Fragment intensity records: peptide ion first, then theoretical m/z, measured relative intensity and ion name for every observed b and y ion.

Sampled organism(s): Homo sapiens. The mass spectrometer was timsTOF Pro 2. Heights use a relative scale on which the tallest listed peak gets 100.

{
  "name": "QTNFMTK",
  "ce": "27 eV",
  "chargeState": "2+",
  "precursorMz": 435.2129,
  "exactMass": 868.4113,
  "mz": [248.1605, 379.2010, 526.2694, 622.2654, 640.3123, 741.3600],
  "I": [100, 98, 77, 56, 61, 61],
  "label": ["y2", "y3", "y4", "b5", "y5", "y6"]
}

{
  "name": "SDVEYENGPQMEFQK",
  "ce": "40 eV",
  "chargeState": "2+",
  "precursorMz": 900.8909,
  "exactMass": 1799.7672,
  "mz": [431.1772, 551.2824, 594.2406, 1078.4987, 1207.5413, 1379.5420, 1499.6471],
  "I": [51, 51, 73, 62, 36, 61, 100],
  "label": ["b4", "y4", "b5", "y9", "y10", "b12", "y12"]
}

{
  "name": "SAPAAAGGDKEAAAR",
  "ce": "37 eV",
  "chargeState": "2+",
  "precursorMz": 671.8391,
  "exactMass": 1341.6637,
  "mz": [645.3679, 874.4377, 945.4749, 955.4479, 1016.5120, 1184.6018],
  "I": [100, 78, 92, 68, 51, 60],
  "label": ["y6", "y9", "y10", "b11", "y11", "y13"]
}

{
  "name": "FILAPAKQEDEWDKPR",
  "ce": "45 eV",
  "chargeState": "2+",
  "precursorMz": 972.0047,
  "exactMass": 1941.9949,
  "mz": [261.1598, 374.2438, 741.4658, 1074.4851, 1242.6365, 1330.6385, 1671.8376],
  "I": [56, 75, 58, 100, 76, 34, 61],
  "label": ["b2", "b3", "b7", "y8", "b11", "y10", "b14"]
}

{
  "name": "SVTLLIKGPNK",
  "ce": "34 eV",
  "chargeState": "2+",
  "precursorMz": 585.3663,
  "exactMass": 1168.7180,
  "mz": [288.1554, 358.2085, 415.2299, 514.3235, 543.3250, 656.4090, 769.4930, 882.5771, 983.6248, 1023.6197],
  "I": [42, 43, 31, 67, 37, 100, 38, 27, 26, 10],
  "label": ["b3", "y3", "y4", "b5", "y5", "y6", "y7", "y8", "y9", "b10"]
}

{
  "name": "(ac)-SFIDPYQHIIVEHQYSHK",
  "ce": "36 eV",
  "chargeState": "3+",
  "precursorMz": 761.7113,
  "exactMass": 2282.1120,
  "mz": [277.1183, 284.1717, 371.2037, 390.2024, 400.1959, 464.7172, 505.2293, 514.2514, 534.2671, 572.2771, 602.2820, 628.8192, 662.3256, 678.3533, 695.8649, 759.8942, 765.3454, 799.3846, 811.4041, 841.4259, 875.4334, 889.9523, 928.4272, 947.4658, 1000.4811, 1004.0078, 1027.4956, 1030.4629, 1069.0105, 1077.5420, 1140.5796, 1143.5470, 1253.6637, 1256.6310, 1390.7227, 1518.7811],
  "I": [33, 40, 18, 13, 49, 40, 56, 27, 46, 11, 26, 23, 34, 19, 24, 34, 16, 38, 30, 24, 27, 100, 37, 90, 17, 25, 63, 33, 11, 17, 36, 20, 16, 37, 31, 2],
  "label": ["b2", "y2", "y3", "b3", "y6++", "y7++", "b4", "y8++", "y4", "b9++", "b5", "b10++", "y5", "b11++", "y11++", "y12++", "b6", "y6", "b13++", "y13++", "b14++", "y14++", "y7", "y15++", "b16++", "y16++", "y8", "b8", "b17++", "y17++", "y9", "b9", "y10", "b10", "y11", "y12"]
}

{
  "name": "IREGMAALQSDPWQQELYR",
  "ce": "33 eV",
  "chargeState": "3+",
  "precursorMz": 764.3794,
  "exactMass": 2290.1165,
  "mz": [338.1823, 421.7313, 451.2664, 485.7606, 529.2766, 560.2827, 580.3090, 586.7900, 587.2970, 635.3165, 658.3341, 661.3122, 708.3675, 725.3415, 728.3561, 729.3712, 792.3854, 836.4261, 842.4553, 920.9360, 970.5139, 977.4780, 1011.4729, 1022.5054, 1057.5459, 1119.5582, 1172.5729, 1234.5851, 1321.6172, 1449.6757],
  "I": [43, 79, 31, 97, 27, 79, 40, 42, 35, 75, 31, 44, 43, 51, 45, 100, 49, 40, 63, 3, 48, 22, 34, 39, 22, 47, 26, 28, 36, 52],
  "label": ["y2", "b8++", "y3", "b9++", "b10++", "y8++", "y4", "b11++", "b5", "b12++", "b6", "y10++", "y5", "y11++", "b13++", "b7", "b14++", "y6", "b8", "b16++", "b9", "b17++", "y17++", "y7", "b10", "y8", "b11", "y9", "y10", "y11"]
}

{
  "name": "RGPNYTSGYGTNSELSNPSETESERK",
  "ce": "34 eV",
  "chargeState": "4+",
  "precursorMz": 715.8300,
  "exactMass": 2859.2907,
  "mz": [375.1931, 425.2256, 519.2885, 531.7567, 588.2889, 632.2942, 678.3024, 688.8362, 689.3365, 749.3788, 753.3575, 776.3686, 833.3900, 853.8950, 878.4214, 932.9296, 996.4534, 1042.9720, 1053.4749, 1062.5062, 1086.4880, 1154.5225, 1263.5812, 1376.6652],
  "I": [51, 65, 33, 55, 20, 62, 55, 100, 36, 73, 61, 58, 45, 82, 44, 46, 51, 40, 30, 29, 44, 17, 22, 40],
  "label": ["y6++", "b4", "y4", "y9++", "b5", "y11++", "b13++", "y12++", "b6", "y6", "y13++", "b7", "b8", "y15++", "y7", "y17++", "b9", "y19++", "b10", "y9", "y20++", "b11", "y11", "y12"]
}

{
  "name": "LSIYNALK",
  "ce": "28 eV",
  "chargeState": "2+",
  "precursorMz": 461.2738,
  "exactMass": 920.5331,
  "mz": [260.1969, 331.2340, 445.2769, 477.2708, 608.3402, 662.3508, 721.4243, 775.4349, 808.4564],
  "I": [34, 31, 31, 30, 24, 37, 100, 11, 76],
  "label": ["y2", "y3", "y4", "b4", "y5", "b6", "y6", "b7", "y7"]
}

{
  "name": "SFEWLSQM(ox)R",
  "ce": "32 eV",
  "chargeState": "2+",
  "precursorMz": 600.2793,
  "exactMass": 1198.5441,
  "mz": [322.1544, 450.2129, 537.2449, 550.2296, 650.3290, 836.4083, 878.4043, 965.4509],
  "I": [100, 57, 71, 62, 41, 59, 10, 42],
  "label": ["y2", "y3", "y4", "b4", "y5", "y6", "b7", "y7"]
}

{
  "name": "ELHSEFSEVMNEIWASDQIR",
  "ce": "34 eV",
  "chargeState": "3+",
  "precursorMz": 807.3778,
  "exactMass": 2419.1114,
  "mz": [288.2030, 372.1716, 416.2616, 438.2221, 529.7431, 531.2885, 559.2855, 595.2634, 596.2675, 618.3206, 652.2848, 681.8271, 689.3577, 716.8061, 743.3359, 773.3481, 795.8827, 830.3679, 839.3987, 866.3878, 875.4370, 901.9064, 959.4105, 988.5211, 1058.4789, 1066.9651, 1117.5636, 1123.5072, 1189.5194, 1231.6066, 1303.5624, 1432.6050, 1545.6890],
  "I": [68, 43, 27, 55, 58, 40, 48, 60, 24, 55, 42, 74, 65, 69, 100, 50, 57, 41, 42, 41, 91, 39, 39, 37, 35, 52, 33, 21, 30, 27, 54, 22, 15],
  "label": ["y2", "b6++", "y3", "y7++", "b9++", "y4", "y9++", "b10++", "b5", "y5", "b11++", "y11++", "y6", "b12++", "b6", "b13++", "y13++", "b7", "y14++", "b14++", "y7", "b15++", "b8", "y8", "b9", "b18++", "y9", "b19++", "b10", "y10", "b11", "b12", "b13"]
}

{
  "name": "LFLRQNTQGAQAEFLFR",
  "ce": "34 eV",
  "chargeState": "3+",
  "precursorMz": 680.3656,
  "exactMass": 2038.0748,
  "mz": [261.1598, 322.1874, 491.2613, 529.7907, 582.3398, 629.3386, 664.8571, 711.3824, 889.9684, 963.5027, 981.5153, 1058.5741, 1328.7069],
  "I": [40, 55, 57, 69, 74, 28, 49, 100, 59, 23, 12, 53, 29],
  "label": ["b2", "y2", "y8++", "b9++", "y4", "b11++", "b12++", "y5", "y15++", "y16++", "y8", "b9", "b12"]
}

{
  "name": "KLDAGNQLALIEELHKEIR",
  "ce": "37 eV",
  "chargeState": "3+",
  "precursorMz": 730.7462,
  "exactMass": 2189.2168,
  "mz": [288.2030, 357.2133, 364.1903, 417.2456, 420.7323, 428.2504, 462.7667, 512.7929, 527.2880, 545.3406, 569.3350, 633.8563, 640.3721, 682.3995, 727.3734, 732.4327, 795.4835, 796.4620, 823.4490, 840.4574, 853.4834, 881.9941, 887.4965, 911.4945, 917.5127, 924.5261, 975.0262, 1008.5599, 1024.5786, 1031.5682, 1053.5687, 1166.6528, 1508.8319],
  "I": [26, 55, 67, 71, 100, 34, 88, 65, 77, 82, 76, 53, 56, 49, 98, 73, 74, 54, 48, 31, 50, 58, 68, 40, 98, 63, 67, 79, 46, 59, 44, 25, 46],
  "label": ["y2", "b3", "b7++", "y3", "b8++", "b4", "y7++", "b10++", "y8++", "y4", "b11++", "b12++", "y10++", "y5", "b7", "y12++", "y6", "y13++", "b15++", "b8", "y14++", "y15++", "b16++", "b9", "y16++", "y7", "y17++", "b18++", "b10", "y18++", "y8", "y9", "b14"]
}

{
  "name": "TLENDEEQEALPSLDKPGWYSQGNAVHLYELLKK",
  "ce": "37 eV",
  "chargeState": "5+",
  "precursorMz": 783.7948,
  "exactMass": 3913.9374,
  "mz": [522.3160, 573.2515, 702.2941, 793.4818, 800.4463, 831.3367, 906.5659, 959.3953, 1043.6248, 1052.0547, 1088.4379, 1159.4750],
  "I": [14, 49, 85, 33, 100, 29, 29, 57, 36, 76, 35, 67],
  "label": ["y8++", "b5", "b6", "y6", "y14++", "b7", "y7", "b8", "y8", "y18++", "b9", "b10"]
}